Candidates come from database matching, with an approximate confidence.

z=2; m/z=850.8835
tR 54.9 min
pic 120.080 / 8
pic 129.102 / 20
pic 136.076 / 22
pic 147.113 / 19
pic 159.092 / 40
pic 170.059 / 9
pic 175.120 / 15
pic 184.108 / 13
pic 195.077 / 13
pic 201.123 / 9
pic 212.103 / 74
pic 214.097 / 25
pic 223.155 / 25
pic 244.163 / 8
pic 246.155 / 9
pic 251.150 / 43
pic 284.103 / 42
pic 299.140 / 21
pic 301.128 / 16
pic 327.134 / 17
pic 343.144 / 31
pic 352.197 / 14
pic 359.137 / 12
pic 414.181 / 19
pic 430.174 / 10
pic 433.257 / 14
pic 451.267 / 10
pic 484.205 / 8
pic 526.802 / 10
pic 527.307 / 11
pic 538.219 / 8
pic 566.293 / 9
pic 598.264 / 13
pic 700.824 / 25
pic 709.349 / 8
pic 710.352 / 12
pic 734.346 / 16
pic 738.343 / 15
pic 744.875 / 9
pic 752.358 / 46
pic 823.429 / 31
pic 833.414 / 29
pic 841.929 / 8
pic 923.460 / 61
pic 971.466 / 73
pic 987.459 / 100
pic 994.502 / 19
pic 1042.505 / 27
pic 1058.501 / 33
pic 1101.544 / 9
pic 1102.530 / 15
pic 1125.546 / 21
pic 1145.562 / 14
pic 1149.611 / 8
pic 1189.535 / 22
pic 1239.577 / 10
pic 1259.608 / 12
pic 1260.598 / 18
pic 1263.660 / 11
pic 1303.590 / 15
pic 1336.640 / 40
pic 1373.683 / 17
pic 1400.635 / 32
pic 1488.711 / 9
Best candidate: WNPNM(+15.99)APYIYMER
Confidence: very strong, 98%
Mods: oxidation on M5
Theoretical neutral mass: 1699.7487 Da
Error: +2.2 ppm
Bond coverage: 7 of 12
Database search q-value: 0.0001
Observed mass: 1699.752 Da
Fragment annotation:
ion	m/z
y1+	175.12
y4+	598.26
y7+	971.47
y8+	1042.51
y9+	1189.54
y10+	1303.59
y11+	1400.64
y11++	700.82
b2+	301.13
y9-CH4SO+	1125.55
y10-CH4SO+	1239.58
y11-CH4SO+	1336.64
b2-NH3+	284.10
int PNM(+15.99)	359.14
int PNM(+15.99)A	430.17
imm(Y)	136.08
imm(W)	159.09

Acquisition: Sample from Maribacter sp. MAR_2009_72. Sample conditions: strain: MAR_2009_72 (DSM 29384); material: cells; medium: HaHa_100V with 0.3 g/L casamino acids; treatment: galactose; dose: 2 g/L; time: harvest at OD600 0.25. For digestion, trypsin was used. The fragmentation method was HCD, and the measurements were made on Q Exactive HF.